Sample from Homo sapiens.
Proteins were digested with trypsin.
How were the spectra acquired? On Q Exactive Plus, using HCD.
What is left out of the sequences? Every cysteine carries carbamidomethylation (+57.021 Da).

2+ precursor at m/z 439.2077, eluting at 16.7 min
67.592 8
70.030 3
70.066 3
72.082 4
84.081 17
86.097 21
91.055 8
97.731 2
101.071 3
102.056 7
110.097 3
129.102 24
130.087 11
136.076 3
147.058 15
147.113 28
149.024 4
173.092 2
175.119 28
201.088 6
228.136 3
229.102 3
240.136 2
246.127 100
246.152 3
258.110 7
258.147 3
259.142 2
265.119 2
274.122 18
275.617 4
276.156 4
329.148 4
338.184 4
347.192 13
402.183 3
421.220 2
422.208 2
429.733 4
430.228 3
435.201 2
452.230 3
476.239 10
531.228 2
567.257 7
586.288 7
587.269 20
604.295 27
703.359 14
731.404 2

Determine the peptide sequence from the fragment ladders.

Precursor m/z 439.2077, charge 2+, neutral mass 876.401 Da.

y fragments, read from the C-terminus, starting with one water and one proton (19.018):
y1 147.113: +128.095 = K
y2 276.156: +129.043 = E
y3 347.192: +71.036 = A
y4 476.239: +129.047 = E
y5 604.295: +128.056 = Q
y6 703.359: +99.064 = V
MH+ - last y ion: 174.05 = possibly S + S

The b ladder begins at 1.007 (a proton) and is read from the N-terminus:
b2 274.122: +273.115 = possibly C(+57.02) + L/I, or S + W
b3 402.183: +128.061 = Q
b4 531.228: +129.045 = E
Last b ion to whole peptide (MH+, less water): 328.17 = a gap of unknown composition

What the steps support is [gap 174.05]VQEAEK; they leave the rest open.

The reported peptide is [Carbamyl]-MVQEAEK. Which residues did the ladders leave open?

Gap 174.05 -> [Carbamyl]-M (174.046)
The peptide's calculated mass is 876.401 Da.

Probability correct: 85%
Peak identities:
imm(V) 72.08
imm(K-NH3) 84.08
imm(Q) 101.07
imm(E) 102.06
y1-H2O 129.10
y1-NH3 130.09
a1 147.06
y1 147.11
int. EA-CO 173.09
int. EA 201.09
int. VQ 228.14
a2 246.13
int. QE 258.11
y2-H2O 258.15
b2 274.12
y2 276.16
int. QEA 329.15
y3 347.19
b3 402.18
y4 476.24
b4 531.23
y5-H2O 586.29
y5-NH3 587.27
y5 604.30
y6 703.36